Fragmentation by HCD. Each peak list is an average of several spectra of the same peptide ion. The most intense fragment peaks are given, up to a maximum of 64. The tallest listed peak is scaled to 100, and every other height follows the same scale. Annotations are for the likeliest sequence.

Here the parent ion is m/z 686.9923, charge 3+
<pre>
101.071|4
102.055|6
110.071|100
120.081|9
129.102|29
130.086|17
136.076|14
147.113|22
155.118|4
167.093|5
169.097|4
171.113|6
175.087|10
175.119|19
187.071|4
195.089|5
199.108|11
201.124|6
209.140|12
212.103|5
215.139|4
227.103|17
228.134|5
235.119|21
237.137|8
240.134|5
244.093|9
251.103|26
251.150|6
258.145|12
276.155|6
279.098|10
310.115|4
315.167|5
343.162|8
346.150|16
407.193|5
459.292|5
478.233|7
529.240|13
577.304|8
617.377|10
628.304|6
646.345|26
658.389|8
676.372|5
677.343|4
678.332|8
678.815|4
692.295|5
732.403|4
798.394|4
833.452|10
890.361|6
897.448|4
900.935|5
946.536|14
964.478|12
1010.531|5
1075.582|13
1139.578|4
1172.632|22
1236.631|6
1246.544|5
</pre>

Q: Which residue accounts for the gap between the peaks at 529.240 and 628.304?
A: It works out to 99.064, which fits valine (V) (residue mass 99.068).

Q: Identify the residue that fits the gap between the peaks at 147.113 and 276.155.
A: The gap amounts to 129.042; the matching residue is glutamate (E) at residue mass 129.043.

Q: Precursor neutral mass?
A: 2057.955 Da, which is the difference m/z − 1.00728 multiplied by 3.

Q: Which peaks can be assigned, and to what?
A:
m/z 147.113: y1 +K
m/z 276.155: y2 +E
m/z 407.193: y3 +M
m/z 478.233: y4 +A
m/z 577.304: y5 +V
m/z 676.372: y6 +V
m/z 279.098: b2 +DY
m/z 529.240: b4 +IH
m/z 628.304: b5 +V
m/z 890.361: b7 +M[Oxidation]D
m/z 1246.544: b11
m/z 692.295: b12++ +H
m/z 129.102: y1-H2O
m/z 130.086: y1-NH3
m/z 258.145: y2-H2O
m/z 251.103: a2
m/z 244.093: internal ADG
m/z 310.115: internal DGH
m/z 102.055: E immonium
m/z 110.071: H immonium
m/z 136.076: Y immonium

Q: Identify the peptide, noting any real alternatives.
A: {"DYIHVM[Oxidation]DLADGHVVAMEK": "near certain, 99%"}